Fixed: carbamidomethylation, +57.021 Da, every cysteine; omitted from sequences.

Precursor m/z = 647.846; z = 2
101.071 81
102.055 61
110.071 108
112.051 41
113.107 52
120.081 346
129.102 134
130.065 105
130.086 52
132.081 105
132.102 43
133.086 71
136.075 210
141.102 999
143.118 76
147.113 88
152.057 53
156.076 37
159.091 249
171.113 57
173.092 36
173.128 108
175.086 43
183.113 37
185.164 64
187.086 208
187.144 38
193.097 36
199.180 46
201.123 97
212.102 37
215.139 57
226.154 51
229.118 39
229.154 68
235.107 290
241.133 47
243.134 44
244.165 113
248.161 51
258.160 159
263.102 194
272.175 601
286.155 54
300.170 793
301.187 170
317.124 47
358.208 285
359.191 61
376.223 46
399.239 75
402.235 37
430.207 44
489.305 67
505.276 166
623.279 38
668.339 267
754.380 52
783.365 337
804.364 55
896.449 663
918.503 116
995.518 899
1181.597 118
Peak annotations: 120.081 immonium F, 129.102 y1-H2O, 130.086 y1-NH3, 136.075 immonium Y, 147.113 y1, 159.091 immonium W, 201.123 LD-CO internal, 212.102 GGP internal, 226.154 y2-H2O, 229.118 LD internal, 244.165 y2, 258.160 WV-CO internal, 272.175 a2, 286.155 WV internal, 300.170 b2, 301.187 y3, 358.208 y4, 399.239 b3, 505.276 y5, 668.339 y6, 783.365 y7, 896.449 y8, 995.518 y9, 1181.597 y10
Interpretation: IWVLDYFGGPK - 99%
Modifications: none
Calculated monoisotopic mass: 1293.6758 Da
Protein match: Protein CREG1 (Creg1, O88668)
Protein's organism: Mus musculus
Measured neutral mass: 1293.677 Da

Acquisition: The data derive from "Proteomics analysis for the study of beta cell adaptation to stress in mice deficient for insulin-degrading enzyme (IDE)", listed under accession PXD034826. The specimen is from Mus musculus. Sample conditions: strain: NOD; material: pancreatic islets. Protease used: trypsin. Acquired on timsTOF. Fragment m/z values are singly charged equivalents where a charge could be assigned, and as recorded otherwise.